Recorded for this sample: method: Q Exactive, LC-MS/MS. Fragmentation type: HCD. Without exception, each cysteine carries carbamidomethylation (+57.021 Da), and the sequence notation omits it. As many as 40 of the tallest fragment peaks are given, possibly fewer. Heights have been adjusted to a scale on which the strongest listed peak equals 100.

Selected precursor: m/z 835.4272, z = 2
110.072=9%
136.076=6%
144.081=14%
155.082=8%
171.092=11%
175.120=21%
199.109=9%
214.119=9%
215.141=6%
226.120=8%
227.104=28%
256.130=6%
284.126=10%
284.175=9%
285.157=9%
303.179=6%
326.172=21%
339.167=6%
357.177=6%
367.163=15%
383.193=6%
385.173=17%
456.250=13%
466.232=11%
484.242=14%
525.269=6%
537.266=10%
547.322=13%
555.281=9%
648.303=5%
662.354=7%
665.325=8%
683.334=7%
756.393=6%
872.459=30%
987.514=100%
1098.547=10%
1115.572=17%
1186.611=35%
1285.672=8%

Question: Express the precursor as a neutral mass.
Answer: 1668.840 Da, from (m/z − 1.00728) × 2.

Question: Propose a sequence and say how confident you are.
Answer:
1. TGPEVAQPEVDTTLGR, 99%

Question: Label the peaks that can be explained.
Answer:
155.082	GP internal
175.120	y1
199.109	PE-CO internal
215.141	TL internal
226.120	QP internal
227.104	PE internal
256.130	b3
284.126	GPE internal
326.172	PEV internal
357.177	a4
367.163	b4-H2O
383.193	GPEV internal
385.173	b4
456.250	a5
466.232	b5-H2O
484.242	b5
525.269	PEVAQ internal
537.266	b6-H2O
547.322	y5
555.281	b6
662.354	y6
665.325	b7-H2O
683.334	b7
756.393	y14++
987.514	y9
1098.547	y10-NH3
1115.572	y10
1186.611	y11
1285.672	y12

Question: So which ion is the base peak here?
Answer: m/z 987.514, ion y9, the last 9 residues (PEVDTTLGR), charge 1+.

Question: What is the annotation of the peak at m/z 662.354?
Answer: The signal at m/z 662.354 is annotated y6: the last 6 residues (DTTLGR), charge 1+.

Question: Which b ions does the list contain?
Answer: b3, b4, b5, b6 and b7.